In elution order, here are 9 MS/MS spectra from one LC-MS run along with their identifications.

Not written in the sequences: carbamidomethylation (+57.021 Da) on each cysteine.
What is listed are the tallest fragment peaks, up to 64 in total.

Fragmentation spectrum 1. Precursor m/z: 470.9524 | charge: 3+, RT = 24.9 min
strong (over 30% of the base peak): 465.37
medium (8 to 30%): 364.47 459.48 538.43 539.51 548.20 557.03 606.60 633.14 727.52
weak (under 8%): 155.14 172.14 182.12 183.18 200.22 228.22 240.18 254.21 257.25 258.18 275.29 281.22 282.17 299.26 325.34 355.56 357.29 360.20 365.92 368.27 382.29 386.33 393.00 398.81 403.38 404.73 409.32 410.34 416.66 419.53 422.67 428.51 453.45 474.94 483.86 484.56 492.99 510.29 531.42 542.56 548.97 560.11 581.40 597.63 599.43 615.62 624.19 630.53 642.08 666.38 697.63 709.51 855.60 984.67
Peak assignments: {"403.38": "y3 +KQK", "531.42": "y4 +K", "630.53": "y5 +V", "727.52": "y6 +P", "364.47": "y6(2+)", "855.60": "y7 +K", "492.99": "y8(2+) +E", "557.03": "y9(2+) +Q", "606.60": "y10(2+) +V", "642.08": "y11(2+) +A", "299.26": "b3 +QAV", "258.18": "y2-17", "282.17": "b3-17", "409.32": "b4-18", "538.43": "b5-18", "666.38": "b6-18", "548.20": "y9-18(2+) or y9-17(2+)", "633.14": "b11(2+) or y11-18(2+)", "465.37": "prec-18(3+)"}
Best candidate: QAVQEKPVKKQK
Confidence: 99%
Precursor mass error: -0.1 ppm | Cleavages seen: 9 of 11

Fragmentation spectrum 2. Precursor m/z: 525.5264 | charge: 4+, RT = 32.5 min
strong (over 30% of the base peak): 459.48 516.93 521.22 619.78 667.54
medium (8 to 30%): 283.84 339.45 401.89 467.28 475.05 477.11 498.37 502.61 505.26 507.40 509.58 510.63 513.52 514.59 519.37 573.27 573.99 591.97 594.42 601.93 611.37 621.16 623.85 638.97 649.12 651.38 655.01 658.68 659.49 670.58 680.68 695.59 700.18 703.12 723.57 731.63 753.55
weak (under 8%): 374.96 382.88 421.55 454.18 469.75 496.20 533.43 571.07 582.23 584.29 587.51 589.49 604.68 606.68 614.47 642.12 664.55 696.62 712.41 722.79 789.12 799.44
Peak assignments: {"459.48": "y8(2+)", "516.93": "y9(2+) +D", "573.27": "y10(2+) +I", "623.85": "y11(2+) +T", "667.54": "y12(2+) +S", "703.12": "y13(2+) +A", "753.55": "y14(2+) +T", "789.12": "y15(2+) +A", "594.42": "b6", "591.97": "b12(2+)", "505.26": "b5-18", "521.22": "prec-18(4+)"}
Best candidate: HGSKLATASTIDHARHGSPR
Confidence: 99%
Precursor mass error: -0.7 ppm | Cleavages seen: 8 of 19

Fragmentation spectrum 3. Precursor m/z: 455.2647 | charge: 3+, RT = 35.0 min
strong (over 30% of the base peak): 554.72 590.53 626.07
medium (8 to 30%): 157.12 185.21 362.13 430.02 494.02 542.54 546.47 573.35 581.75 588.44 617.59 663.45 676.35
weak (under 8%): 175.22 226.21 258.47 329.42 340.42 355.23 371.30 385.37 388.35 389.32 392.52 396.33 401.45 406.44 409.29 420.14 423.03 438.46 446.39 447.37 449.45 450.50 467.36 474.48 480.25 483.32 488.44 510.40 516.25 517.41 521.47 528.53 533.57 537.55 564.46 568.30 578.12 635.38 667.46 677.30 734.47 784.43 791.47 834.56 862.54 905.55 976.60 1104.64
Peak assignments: {"389.32": "y3 +NQK", "517.41": "y4 +Q", "588.44": "y5 +A", "784.43": "y7 +PV", "554.72": "y10(2+) +PRA", "590.53": "y11(2+) +A", "626.07": "y12(2+) +A", "185.21": "b2 +IA", "488.44": "b10(2+)", "371.30": "y3-18", "617.59": "y12-17(2+)", "157.12": "a2"}
Best candidate: IAAPRAPVAQNQK
Confidence: 99%
Precursor mass error: -0.7 ppm | Cleavages seen: 7 of 12

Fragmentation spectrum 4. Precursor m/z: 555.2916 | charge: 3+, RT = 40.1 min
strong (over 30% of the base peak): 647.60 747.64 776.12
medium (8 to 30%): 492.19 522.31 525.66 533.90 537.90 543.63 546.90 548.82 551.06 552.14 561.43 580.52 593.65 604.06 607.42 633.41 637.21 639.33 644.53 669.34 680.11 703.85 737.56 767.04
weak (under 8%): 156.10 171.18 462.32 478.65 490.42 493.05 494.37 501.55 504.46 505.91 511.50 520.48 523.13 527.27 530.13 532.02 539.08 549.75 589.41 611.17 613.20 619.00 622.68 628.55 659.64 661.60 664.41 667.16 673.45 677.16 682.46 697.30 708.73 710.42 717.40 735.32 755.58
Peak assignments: {"561.43": "y5", "604.06": "y11(2+)", "647.60": "y12(2+) +S", "703.85": "y13(2+) +L", "747.64": "y14(2+) +S", "776.12": "y15(2+) +G", "171.18": "b2 +LG", "767.04": "y15-18(2+)"}
Best candidate: LGSLSARSDSEATITR
Confidence: 90%
Precursor mass error: -0.4 ppm | Cleavages seen: 6 of 15

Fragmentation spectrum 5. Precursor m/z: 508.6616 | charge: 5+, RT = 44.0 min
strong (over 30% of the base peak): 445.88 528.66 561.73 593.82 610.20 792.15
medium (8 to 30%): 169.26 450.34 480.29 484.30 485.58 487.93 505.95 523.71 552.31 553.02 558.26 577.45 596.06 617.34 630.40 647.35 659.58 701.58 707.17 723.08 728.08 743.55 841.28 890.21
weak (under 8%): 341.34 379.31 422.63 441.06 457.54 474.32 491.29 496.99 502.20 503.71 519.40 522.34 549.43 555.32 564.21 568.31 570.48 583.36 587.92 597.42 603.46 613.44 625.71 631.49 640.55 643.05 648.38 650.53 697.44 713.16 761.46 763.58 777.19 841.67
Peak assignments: {"558.26": "y5", "552.31": "y10(2+)", "610.20": "y11(2+) +D", "659.58": "y12(2+) +V", "728.08": "y13(2+) +H", "763.58": "y14(2+) +A", "792.15": "y15(2+) +G", "528.66": "y15(3+)", "841.67": "y16(2+) +V", "561.73": "y16(3+)", "890.21": "y17(2+) +P", "593.82": "y17(3+)", "379.31": "b3 +YSQ", "450.34": "b4 +A", "761.46": "b7 +PTL", "630.40": "b6-18", "631.49": "b6-18+i"}
Best candidate: YSQAPTLPVGAHVDHYSSAGVARR
Confidence: 99%
Precursor mass error: -0.5 ppm | Cleavages seen: 11 of 23

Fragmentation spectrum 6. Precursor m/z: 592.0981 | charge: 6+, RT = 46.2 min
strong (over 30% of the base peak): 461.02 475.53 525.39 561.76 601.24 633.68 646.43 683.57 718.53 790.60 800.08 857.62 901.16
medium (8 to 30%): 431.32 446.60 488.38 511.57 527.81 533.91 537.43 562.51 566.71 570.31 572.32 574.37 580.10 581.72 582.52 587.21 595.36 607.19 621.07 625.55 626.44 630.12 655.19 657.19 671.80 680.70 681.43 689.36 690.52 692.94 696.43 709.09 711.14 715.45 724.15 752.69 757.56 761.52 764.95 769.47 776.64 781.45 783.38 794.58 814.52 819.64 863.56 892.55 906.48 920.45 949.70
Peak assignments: {"431.32": "y3 +QQR", "587.21": "y4 +R", "561.76": "y8(2+)", "800.08": "y12(2+)", "857.62": "y13(2+) +D", "901.16": "y14(2+) +S", "783.38": "b8", "920.45": "b9 +H", "461.02": "b9(2+)", "525.39": "b10(2+) +E", "646.43": "b12(2+) +LE", "790.60": "b16(2+)", "607.19": "b6-18"}
Best candidate: AEDHGDASHELESSGGAPSDYGQKFLCDRQQR
Confidence: 99%
Precursor mass error: -0.1 ppm | Cleavages seen: 11 of 31

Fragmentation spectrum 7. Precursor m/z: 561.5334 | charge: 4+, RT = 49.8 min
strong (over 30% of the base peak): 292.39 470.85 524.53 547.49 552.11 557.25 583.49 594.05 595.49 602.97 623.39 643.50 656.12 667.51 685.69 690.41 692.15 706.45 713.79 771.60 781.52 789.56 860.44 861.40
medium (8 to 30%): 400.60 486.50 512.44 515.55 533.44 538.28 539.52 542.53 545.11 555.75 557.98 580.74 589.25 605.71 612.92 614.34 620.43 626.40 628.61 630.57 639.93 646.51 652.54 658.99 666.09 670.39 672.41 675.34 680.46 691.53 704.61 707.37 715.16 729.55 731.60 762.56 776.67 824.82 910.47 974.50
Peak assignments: {"524.53": "y4", "595.49": "y5 +A", "781.52": "y7 +DA", "910.47": "y8 +E", "652.54": "y11(2+) +YTE", "470.85": "b9(2+)", "602.97": "b11(2+) +YT", "667.51": "b12(2+) +E", "789.56": "b14(2+) +ED", "860.44": "b16(2+) +AA", "557.25": "prec-18(4+)"}
Best candidate: RRGAISAEVYTEEDAASYVR
Confidence: 90%
Precursor mass error: +3.0 ppm | Cleavages seen: 7 of 19

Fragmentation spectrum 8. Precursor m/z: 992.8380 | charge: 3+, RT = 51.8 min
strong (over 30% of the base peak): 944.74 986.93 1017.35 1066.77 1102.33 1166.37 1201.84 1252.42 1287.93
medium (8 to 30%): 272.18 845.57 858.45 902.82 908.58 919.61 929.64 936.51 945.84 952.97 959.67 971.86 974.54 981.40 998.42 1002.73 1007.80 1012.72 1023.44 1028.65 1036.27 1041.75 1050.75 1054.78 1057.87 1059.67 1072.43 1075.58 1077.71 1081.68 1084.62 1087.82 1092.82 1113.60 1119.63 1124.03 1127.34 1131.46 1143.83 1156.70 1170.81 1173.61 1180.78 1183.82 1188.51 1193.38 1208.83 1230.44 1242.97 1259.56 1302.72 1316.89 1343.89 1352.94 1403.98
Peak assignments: {"1059.67": "y10", "1316.89": "y12 +QE", "1102.33": "y21(2+)", "1166.37": "y22(2+) +K", "1201.84": "y23(2+) +A", "1252.42": "y24(2+) +T", "1287.93": "y25(2+) +A", "902.82": "y26(3+) +M", "1403.98": "y27(2+) +T", "936.51": "y27(3+)", "272.18": "b3 +GIT", "1143.83": "b13", "959.67": "b19(2+)", "1041.75": "y10-18", "1170.81": "y11-18", "845.57": "y8 or b9", "944.74": "y9 or b10", "1017.35": "y19(2+) or b20(2+)", "1057.87": "b21-18(2+) or y20-18(2+)", "1066.77": "y20(2+) or b21(2+)", "986.93": "prec-18(3+)"}
Best candidate: GITMATAKAVAAGNSCRQEDVIATANLSR
Confidence: 99%
Precursor mass error: +0.2 ppm | Cleavages seen: 10 of 28

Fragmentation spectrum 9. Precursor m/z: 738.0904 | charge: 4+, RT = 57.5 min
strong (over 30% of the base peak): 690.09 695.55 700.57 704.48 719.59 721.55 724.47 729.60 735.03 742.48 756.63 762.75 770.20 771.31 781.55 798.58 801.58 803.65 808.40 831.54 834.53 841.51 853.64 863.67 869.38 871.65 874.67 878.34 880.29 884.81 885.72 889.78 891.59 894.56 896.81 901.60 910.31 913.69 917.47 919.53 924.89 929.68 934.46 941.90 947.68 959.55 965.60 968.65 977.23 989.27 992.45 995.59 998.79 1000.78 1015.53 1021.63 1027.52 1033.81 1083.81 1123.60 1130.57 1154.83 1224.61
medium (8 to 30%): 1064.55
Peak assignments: {"700.57": "y5", "831.54": "y6 +M", "1123.60": "y8 +YE", "1224.61": "y9 +T", "770.20": "y12(2+) +NAE", "834.53": "y13(2+) +E", "863.67": "b15(2+)", "995.59": "b9 or b17(2+)"}
Best candidate: VYPKSAGEYWTENAETYEMSFYKR
Confidence: 90%
Precursor mass error: -0.1 ppm | Cleavages seen: 6 of 23

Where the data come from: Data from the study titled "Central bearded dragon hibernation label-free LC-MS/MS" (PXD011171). Sample source (organism): Pogona vitticeps. The digesting enzyme was trypsin. The instrument was Orbitrap Fusion Lumos. Fragments were measured at unit resolution, so match them within 0.5 m/z.